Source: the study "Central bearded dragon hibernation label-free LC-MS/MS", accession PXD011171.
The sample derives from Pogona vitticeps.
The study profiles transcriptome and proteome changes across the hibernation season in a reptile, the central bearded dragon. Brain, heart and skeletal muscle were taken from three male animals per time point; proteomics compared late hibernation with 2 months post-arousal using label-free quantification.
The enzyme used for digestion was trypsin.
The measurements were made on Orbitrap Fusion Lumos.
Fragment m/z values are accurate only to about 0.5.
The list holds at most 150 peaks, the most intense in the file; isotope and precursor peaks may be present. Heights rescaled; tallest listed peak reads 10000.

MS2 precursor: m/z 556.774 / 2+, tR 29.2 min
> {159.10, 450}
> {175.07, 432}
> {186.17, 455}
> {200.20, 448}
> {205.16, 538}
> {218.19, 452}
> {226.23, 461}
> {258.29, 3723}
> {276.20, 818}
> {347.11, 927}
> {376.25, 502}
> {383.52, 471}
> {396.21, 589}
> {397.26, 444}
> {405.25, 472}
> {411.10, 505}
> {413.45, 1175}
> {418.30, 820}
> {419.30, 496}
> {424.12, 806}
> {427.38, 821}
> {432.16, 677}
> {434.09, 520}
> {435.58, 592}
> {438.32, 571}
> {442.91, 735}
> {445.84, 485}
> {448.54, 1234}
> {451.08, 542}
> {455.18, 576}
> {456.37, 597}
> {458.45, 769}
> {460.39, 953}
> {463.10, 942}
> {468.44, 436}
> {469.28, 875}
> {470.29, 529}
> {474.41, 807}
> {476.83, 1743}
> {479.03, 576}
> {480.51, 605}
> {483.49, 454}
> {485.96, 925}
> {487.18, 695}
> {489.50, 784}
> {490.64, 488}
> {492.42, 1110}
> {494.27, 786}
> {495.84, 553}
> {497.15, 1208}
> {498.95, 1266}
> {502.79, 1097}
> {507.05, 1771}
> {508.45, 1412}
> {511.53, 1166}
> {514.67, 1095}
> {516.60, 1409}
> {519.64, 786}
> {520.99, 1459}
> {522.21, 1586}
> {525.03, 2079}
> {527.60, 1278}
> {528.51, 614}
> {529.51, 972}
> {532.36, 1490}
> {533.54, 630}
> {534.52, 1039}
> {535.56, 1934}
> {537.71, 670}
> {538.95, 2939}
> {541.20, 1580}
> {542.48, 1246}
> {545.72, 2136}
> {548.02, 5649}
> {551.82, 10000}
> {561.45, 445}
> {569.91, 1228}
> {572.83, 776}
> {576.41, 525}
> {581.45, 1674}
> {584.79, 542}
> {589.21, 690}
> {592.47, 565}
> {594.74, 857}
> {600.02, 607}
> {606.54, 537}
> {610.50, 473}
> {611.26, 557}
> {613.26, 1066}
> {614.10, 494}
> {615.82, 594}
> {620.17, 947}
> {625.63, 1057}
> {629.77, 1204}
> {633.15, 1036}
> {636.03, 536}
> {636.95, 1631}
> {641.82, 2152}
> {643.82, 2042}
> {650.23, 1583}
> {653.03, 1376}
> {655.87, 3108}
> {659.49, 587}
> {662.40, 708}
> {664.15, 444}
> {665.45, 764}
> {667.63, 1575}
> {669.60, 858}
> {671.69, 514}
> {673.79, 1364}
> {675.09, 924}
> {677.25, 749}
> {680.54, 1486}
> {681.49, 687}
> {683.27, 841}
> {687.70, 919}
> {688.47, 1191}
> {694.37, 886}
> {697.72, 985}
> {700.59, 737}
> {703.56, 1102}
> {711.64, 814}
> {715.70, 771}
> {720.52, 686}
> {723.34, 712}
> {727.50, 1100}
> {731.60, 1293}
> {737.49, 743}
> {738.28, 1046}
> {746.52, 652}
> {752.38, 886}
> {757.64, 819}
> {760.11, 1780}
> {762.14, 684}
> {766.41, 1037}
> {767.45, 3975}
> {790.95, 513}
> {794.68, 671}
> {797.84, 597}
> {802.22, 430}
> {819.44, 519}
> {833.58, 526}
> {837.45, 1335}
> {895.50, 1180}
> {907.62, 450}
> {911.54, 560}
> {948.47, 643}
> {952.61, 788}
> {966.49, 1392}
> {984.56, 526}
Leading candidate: C(cam)GKSVYAAEK
How sure: 99%
Also possible: none in contention
Formula: C47H77N13O16S
Monoisotopic mass: 1111.5332 Da
Bond coverage: 9 of 9
Species: Pogona vitticeps
Peaks accounted for: 548.02 = prec-18^2, 767.45 = y7, 581.45 = y5, 532.36 = b5, 680.54 = y6, 966.49 = b9, 837.45 = b8, 448.54 = y8^2, 895.50 = y8, 766.41 = b7, 347.11 = y3, 418.30 = y4, 276.20 = y2, 952.61 = y9, 681.49 = y6 isotope, 948.47 = b9-18, 533.54 = b5 isotope, 819.44 = b8-18, 405.25 = a4, 218.19 = b2, 200.20 = b2-18